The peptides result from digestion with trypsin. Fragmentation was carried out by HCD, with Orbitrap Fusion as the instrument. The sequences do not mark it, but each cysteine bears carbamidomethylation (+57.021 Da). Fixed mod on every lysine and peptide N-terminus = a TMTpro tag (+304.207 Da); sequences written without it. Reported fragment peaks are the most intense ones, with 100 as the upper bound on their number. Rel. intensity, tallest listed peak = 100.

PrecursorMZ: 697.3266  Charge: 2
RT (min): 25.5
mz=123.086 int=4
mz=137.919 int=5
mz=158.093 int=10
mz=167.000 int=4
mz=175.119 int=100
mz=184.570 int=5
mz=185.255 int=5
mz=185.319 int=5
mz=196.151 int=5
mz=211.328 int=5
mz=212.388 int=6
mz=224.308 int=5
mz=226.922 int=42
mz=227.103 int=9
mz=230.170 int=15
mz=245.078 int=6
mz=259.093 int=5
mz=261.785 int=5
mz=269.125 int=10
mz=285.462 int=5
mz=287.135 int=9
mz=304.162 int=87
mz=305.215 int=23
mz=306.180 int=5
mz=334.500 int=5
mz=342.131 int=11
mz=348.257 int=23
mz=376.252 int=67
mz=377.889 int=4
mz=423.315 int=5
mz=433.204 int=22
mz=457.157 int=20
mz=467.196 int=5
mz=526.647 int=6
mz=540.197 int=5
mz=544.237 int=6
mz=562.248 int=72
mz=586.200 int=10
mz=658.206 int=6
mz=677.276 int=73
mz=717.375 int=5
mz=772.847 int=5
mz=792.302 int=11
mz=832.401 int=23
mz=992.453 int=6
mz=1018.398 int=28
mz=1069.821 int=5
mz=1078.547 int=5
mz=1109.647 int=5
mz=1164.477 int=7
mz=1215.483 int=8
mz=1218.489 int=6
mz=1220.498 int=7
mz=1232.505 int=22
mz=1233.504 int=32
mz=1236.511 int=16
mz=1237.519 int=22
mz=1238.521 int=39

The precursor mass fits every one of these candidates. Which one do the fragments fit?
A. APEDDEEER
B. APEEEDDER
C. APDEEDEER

A fits best.

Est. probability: 0.99
Fragment annotation:
  158.093 y1-NH3
  175.119 y1
  227.103 int PE
  245.078 int ED
  259.093 int EE
  287.135 y2-NH3
  304.162 y2
  305.215 cleaved tag
  342.131 int PED
  348.257 a1
  376.252 b1
  433.204 y3
  457.157 int PEDD
  544.237 y4-H2O
  562.248 y4
  586.200 int PEDDE
  677.276 y5
  717.375 b4
  792.302 y6
  832.401 b5
  1018.398 y8